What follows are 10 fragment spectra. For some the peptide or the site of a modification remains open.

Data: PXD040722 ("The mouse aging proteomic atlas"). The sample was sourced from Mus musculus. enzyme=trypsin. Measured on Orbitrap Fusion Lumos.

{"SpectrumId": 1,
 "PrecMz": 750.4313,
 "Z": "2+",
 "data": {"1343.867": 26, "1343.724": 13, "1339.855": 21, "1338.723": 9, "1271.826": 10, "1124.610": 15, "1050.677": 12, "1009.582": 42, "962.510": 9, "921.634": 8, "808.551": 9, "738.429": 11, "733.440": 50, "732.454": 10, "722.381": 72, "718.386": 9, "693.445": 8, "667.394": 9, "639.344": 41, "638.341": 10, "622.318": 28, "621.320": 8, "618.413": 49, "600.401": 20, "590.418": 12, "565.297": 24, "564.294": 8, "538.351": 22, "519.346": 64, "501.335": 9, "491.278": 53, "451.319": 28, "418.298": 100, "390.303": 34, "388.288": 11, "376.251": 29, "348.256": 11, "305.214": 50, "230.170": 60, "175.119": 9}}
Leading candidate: (+304.21)-AN(+0.98)GLTAESK(+304.21), probability 99%
Annotated peaks:
  491.278 b(2)
  305.214 whole tag
  1009.582 y(7)
  376.251 b(1)
  451.319 y(1)
  538.351 y(2)
  1124.610 y(8)
  348.256 a(1)
  738.429 y(4)
  667.394 y(3)
  962.510 b(7)

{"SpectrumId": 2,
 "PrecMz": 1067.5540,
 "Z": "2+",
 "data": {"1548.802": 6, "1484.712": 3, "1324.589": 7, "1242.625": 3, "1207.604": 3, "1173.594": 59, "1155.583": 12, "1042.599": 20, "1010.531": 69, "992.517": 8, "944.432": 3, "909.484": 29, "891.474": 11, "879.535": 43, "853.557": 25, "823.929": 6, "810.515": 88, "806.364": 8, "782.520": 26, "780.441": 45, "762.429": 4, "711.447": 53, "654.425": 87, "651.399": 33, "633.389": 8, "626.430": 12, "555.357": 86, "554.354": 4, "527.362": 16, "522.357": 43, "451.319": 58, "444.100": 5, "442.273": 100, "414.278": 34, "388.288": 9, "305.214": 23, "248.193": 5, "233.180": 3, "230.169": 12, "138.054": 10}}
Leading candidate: [+304.2071]-HLVGVC[+45.9877]YTEEEAK[+304.2071] selected as M+2, probability 90%
Annotated peaks:
  442.273 b(1)
  810.515 b(5)
  654.425 b(3)
  555.357 b(2)
  1010.531 y(6)
  1173.594 y(7)
  451.319 y(1)
  711.447 b(4)
  780.441 y(4)
  522.357 y(2)
  414.278 a(1)
  651.399 y(3)
  909.484 y(5)
  782.520 a(5)
  305.214 whole tag
  527.362 a(2)
  626.430 a(3)
  1155.583 y(7)-H2O
  891.474 y(5)-H2O
  992.517 y(6)-H2O
  633.389 y(3)-H2O
  762.429 y(4)-H2O

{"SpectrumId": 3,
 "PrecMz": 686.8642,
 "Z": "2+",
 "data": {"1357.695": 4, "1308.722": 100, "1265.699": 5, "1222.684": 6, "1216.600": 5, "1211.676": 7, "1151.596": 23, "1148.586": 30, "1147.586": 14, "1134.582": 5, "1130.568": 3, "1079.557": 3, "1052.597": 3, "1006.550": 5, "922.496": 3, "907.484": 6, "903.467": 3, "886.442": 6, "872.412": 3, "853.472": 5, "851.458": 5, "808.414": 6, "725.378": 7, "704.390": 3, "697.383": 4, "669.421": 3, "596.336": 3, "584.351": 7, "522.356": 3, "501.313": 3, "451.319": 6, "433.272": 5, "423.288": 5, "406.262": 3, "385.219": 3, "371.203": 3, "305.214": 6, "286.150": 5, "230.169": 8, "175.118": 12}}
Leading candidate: (+304.21)-TW(+3.99)EM(+15.99)VVQR, probability 40%; else another sequence or form, probability 60%
Annotated peaks:
  175.118 y(1)
  725.378 b(3)
  584.351 y(5)-CH4SO
  808.414 b(4)-CH4SO
  305.214 whole tag
  907.484 b(5)-CH4SO
  1006.550 b(6)-CH4SO
  286.150 y(2)-NH3
  697.383 a(3)
  406.262 b(1)
  903.467 y(7)-CH4SO
  501.313 y(4)
  596.336 b(2)
  872.412 b(4)
  385.219 y(3)-NH3

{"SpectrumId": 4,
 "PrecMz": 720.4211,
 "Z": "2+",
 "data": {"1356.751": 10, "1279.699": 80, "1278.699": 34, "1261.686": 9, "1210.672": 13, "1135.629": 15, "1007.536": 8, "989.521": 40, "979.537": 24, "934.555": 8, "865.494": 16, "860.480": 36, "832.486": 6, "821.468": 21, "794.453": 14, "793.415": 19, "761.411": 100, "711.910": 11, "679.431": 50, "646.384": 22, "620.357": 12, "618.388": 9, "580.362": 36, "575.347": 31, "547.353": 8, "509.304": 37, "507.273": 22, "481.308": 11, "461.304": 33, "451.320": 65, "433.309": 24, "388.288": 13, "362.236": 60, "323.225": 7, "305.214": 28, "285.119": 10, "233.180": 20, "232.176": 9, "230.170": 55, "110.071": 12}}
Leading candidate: (+304.21)-GVNADVEK(+304.21), probability 99%
Annotated peaks:
  761.411 b(5)
  451.320 y(1)
  362.236 b(1)
  679.431 y(3)
  989.521 b(7)
  580.362 y(2)
  860.480 b(6)
  461.304 b(2)
  575.347 b(3)
  305.214 whole tag
  979.537 y(6)
  433.309 a(2)
  646.384 b(4)
  865.494 y(5)
  794.453 y(4)
  711.910 precursor-NH3(2+)
  618.388 a(4)
  547.353 a(3)
  832.486 a(6)

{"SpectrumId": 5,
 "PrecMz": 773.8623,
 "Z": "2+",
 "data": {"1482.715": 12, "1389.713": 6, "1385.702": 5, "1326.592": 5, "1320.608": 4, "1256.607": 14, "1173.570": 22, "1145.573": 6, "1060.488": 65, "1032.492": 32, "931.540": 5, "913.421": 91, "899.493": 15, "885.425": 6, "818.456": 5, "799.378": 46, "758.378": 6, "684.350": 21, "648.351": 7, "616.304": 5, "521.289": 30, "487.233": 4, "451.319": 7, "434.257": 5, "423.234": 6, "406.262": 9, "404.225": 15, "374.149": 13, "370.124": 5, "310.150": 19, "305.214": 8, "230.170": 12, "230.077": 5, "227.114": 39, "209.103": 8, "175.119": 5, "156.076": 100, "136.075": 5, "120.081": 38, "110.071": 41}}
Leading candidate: (+304.21)-TDYDNFLM(+15.99)AH, probability 99%
Annotated peaks:
  156.076 y(1)
  913.421 b(5)
  1060.488 b(6)
  799.378 b(4)
  110.071 Imm-H
  227.114 y(2)
  120.081 Imm-F
  1032.492 a(6)
  521.289 b(2)
  1173.570 b(7)
  684.350 b(3)
  310.150 y(3)-CH4SO
  1256.607 b(8)-CH4SO
  374.149 y(3)
  406.262 b(1)
  209.103 y(2)-H2O
  305.214 whole tag
  1145.573 a(7)
  423.234 y(4)-CH4SO
  885.425 a(5)
  136.075 Imm-Y
  230.077 int DN
  487.233 y(4)
  1320.608 b(8)

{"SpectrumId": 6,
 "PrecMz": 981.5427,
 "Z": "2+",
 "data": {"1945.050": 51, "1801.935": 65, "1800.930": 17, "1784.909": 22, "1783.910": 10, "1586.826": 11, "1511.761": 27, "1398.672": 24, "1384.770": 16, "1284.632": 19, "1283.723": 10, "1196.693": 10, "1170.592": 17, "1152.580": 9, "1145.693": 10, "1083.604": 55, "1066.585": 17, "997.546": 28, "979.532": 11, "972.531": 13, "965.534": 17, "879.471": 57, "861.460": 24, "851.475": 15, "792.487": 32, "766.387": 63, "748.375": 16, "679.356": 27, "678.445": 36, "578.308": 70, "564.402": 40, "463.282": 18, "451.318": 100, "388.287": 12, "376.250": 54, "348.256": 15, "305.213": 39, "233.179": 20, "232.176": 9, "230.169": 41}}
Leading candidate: (+304.21)-ASDTSITW(+3.99)NNLK(+304.21), probability 90%
Annotated peaks:
  451.318 y(1)
  578.308 b(3)
  766.387 b(5)
  879.471 b(6)
  1083.604 y(6)
  376.250 b(1)
  564.402 y(2)
  305.213 whole tag
  678.445 y(3)
  792.487 y(4)
  679.356 b(4)
  1511.761 b(11)
  861.460 b(6)-H2O
  1398.672 b(10)
  1284.632 b(9)
  463.282 b(2)
  1066.585 y(6)-NH3
  965.534 y(5)-NH3
  1170.592 b(8)
  1384.770 y(9)
  748.375 b(5)-H2O
  851.475 a(6)
  348.256 a(1)
  972.531 precursor-H2O(2+)
  1586.826 y(11)
  1283.723 y(8)
  1196.693 y(7)
  1152.580 b(8)-H2O

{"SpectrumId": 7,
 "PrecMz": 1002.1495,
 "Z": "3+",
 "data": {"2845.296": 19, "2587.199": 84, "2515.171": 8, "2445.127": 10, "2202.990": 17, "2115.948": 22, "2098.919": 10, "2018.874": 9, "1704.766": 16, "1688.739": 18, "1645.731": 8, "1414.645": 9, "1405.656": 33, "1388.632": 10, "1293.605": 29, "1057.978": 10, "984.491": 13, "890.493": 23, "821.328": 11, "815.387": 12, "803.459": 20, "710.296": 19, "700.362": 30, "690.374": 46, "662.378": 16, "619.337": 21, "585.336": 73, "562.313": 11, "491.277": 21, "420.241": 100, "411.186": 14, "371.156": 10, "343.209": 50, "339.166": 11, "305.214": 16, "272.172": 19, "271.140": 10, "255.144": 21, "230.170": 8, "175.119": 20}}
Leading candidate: [+304.2071]-N[+0.9840]AAGAISPPSEPSDAITC[+45.9877]RDDLEAPR, probability 90%
Annotated peaks:
  420.241 b(1)
  585.336 y(5)
  343.209 y(3)
  690.374 b(5)
  1405.656 y(12)
  700.362 y(6)
  890.493 b(7)
  619.337 b(4)
  255.144 y(2)-NH3
  491.277 b(2)
  175.119 y(1)
  803.459 b(6)
  272.172 y(2)
  662.378 a(5)
  305.214 whole tag
  1704.766 y(15)
  411.186 int PPSE
  815.387 y(7)
  562.313 b(3)
  1057.978 y(19)(2+)
  1388.632 y(12)-NH3
  271.140 int AAGA
  371.156 int PSDA
  2515.171 b(22)-H2O

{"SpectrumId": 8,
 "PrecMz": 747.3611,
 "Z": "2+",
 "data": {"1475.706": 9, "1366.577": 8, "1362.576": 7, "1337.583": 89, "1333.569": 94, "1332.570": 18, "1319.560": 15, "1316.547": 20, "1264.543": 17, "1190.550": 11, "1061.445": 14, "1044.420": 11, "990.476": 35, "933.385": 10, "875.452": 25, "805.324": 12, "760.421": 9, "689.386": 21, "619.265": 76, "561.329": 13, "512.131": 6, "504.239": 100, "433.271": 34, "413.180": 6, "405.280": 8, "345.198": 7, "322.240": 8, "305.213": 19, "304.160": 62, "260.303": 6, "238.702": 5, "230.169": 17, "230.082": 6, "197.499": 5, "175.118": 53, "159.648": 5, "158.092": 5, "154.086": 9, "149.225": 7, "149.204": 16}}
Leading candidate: (+304.21)-QQQADDAEER, probability 99%
Annotated peaks:
  504.239 y(4)
  619.265 y(5)
  304.160 y(2)
  175.118 y(1)
  990.476 b(6)
  433.271 b(1)
  875.452 b(5)
  689.386 b(3)
  305.213 whole tag
  1061.445 y(9)
  561.329 b(2)
  805.324 y(7)
  1190.550 b(8)
  1044.420 y(9)-NH3
  933.385 y(8)
  760.421 b(4)
  405.280 a(1)
  158.092 y(1)-NH3

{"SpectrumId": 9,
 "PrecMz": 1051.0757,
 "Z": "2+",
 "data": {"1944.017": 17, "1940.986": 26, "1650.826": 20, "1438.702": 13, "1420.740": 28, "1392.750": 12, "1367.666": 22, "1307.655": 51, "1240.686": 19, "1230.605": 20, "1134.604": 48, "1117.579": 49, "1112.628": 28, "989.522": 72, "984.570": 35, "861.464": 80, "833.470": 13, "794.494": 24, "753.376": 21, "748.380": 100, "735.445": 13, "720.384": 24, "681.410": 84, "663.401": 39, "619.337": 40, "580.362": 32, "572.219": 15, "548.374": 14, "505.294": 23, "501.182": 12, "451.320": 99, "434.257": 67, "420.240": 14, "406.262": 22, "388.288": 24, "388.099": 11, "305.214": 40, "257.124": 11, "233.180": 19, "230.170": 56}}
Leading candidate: (+304.21)-EANELQQW(+3.99)ITEK(+304.21), probability 90%
Annotated peaks:
  748.380 b(4)
  451.320 y(1)
  681.410 y(3)
  861.464 b(5)
  989.522 b(6)
  434.257 b(1)
  1307.655 b(8)
  1117.579 b(7)
  305.214 whole tag
  619.337 b(3)
  663.401 y(3)-H2O
  984.570 y(5)
  580.362 y(2)
  1420.740 b(9)
  1112.628 y(6)
  720.384 a(4)
  794.494 y(4)
  505.294 b(2)
  406.262 a(1)
  1650.826 b(11)
  1240.686 y(7)
  833.470 a(5)
  1392.750 a(9)
  257.124 int QQ

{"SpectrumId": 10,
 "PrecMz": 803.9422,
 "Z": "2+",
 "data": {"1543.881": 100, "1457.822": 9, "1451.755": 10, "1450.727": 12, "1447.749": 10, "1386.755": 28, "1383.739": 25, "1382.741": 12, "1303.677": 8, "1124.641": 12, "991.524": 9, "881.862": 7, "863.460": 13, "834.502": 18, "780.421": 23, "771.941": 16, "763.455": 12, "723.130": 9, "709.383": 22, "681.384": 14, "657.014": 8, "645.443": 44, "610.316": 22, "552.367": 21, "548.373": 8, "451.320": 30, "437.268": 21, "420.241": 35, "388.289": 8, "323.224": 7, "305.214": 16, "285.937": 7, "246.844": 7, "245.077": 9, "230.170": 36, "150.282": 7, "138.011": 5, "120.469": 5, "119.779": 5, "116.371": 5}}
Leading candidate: (+304.21)-DW(+3.99)VAM(+15.99)QTK(+304.21), probability 90%
Annotated peaks:
  420.241 b(1)
  451.320 y(1)
  780.421 b(4)
  610.316 b(2)
  709.383 b(3)
  552.367 y(2)
  834.502 y(5)-CH4SO
  771.941 precursor-CH4SO(2+)
  305.214 whole tag
  681.384 a(3)
  863.460 b(5)-CH4SO